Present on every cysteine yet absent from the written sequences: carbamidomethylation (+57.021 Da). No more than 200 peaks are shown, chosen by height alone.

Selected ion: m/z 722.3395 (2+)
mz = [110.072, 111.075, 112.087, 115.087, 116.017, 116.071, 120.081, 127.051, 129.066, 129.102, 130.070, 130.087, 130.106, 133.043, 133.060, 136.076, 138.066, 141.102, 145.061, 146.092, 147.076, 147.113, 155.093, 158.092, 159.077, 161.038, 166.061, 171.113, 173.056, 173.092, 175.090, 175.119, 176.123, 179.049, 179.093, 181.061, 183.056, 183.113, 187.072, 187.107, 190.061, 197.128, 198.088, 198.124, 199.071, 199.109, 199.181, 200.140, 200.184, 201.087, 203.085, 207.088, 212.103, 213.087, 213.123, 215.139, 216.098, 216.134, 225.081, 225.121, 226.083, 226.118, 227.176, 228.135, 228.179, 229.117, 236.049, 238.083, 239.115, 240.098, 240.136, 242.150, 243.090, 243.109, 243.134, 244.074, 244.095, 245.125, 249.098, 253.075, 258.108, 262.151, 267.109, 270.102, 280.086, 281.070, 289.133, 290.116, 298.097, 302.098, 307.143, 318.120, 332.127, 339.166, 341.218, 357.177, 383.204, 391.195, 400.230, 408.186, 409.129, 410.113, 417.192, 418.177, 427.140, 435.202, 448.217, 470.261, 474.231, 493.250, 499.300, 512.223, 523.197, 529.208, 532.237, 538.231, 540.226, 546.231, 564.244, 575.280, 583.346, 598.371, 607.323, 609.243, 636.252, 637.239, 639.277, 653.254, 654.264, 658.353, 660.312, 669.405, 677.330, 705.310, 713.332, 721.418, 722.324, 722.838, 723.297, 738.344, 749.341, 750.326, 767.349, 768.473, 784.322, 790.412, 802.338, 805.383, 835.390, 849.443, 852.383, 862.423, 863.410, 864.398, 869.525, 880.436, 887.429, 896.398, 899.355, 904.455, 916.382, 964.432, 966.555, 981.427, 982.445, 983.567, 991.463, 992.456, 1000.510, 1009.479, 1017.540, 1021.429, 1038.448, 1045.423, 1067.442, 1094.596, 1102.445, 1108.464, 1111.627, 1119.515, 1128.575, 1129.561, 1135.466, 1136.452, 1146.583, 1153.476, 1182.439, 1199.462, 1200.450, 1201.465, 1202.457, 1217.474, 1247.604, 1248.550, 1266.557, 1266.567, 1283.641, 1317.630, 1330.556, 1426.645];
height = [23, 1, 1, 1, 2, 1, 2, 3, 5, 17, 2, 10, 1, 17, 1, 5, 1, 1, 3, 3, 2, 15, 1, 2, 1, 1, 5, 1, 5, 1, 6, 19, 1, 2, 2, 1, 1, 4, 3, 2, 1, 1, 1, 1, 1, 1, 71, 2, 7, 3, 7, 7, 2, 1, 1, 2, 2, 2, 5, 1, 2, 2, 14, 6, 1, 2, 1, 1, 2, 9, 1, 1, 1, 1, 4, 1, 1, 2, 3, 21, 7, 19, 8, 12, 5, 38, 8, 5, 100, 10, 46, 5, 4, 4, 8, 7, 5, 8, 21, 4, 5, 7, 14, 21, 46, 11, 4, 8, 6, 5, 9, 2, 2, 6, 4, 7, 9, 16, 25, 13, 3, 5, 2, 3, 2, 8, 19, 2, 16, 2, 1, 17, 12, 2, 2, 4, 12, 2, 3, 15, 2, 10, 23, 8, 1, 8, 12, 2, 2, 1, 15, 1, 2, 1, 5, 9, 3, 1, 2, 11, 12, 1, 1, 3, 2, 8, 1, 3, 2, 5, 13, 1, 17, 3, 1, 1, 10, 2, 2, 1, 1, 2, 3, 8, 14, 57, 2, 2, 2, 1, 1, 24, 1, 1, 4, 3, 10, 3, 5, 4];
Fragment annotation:
mz,ion
147.113,y1 +K
307.143,y2 +C
435.202,y3 +Q
564.244,y4 +E
677.330,y5 +I
339.166,y5(2+)
790.412,y6 +L
904.455,y7 +N
1017.540,y8 +L
1146.583,y9 +E
1283.641,y10 +H
298.097,b2 +CH
427.140,b3 +E
540.226,b4 +L
654.264,b5 +N
767.349,b6 +L
880.436,b7 +I
1009.479,b8 +E
129.102,y1-18
130.087,y1-17
289.133,y2-18
290.116,y2-17
417.192,y3-18
418.177,y3-17
546.231,y4-18
887.429,y7-17
1000.510,y8-17
1128.575,y9-18
1129.561,y9-17
280.086,b2-18
409.129,b3-18
636.252,b5-18
637.239,b5-17
749.341,b6-18
750.326,b6-17
862.423,b7-18
863.410,b7-17
991.463,b8-18
992.456,b8-17
133.043,a1
270.102,a2
713.332,precursor-18(2+)
199.181,int. LI-28
200.140,int. LN-28
215.139,int. EL-28
227.176,int. LI
228.135,int. LN
239.115,int. HE-28
240.098,int. EQ-18
243.134,int. EL
249.098,int. HE-18
258.108,int. EQ
267.109,int. HE
341.218,int. LNL
357.177,int. ELN
470.261,int. ELNL
110.072,imm. H
111.075,imm. H M+1
130.106,y1-18 M+1
200.184,int. LI-28 M+1
228.179,int. LI M+1
Top hit: CHELNLIEQCK 99%
Mods: only the fixed ones
Monoisotopic mass: 1442.6646 Da
Intensity explained: 52%
Bonds covered: 10 of 10
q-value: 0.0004
Measured neutral mass: 1442.664 Da

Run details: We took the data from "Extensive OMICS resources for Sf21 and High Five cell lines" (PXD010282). Organisms in this study: Spodoptera frugiperda and Trichoplusia ni. Experimental condition: strain: Sf21; material: cells; extract: tryptic peptides, high pH reversed-phase prefractionated; method: MaxQuant Andromeda peak list, HCD FTMS. The protease here was trypsin. Multiply charged fragments may be listed at their singly charged m/z, since the data were charge-deconvoluted.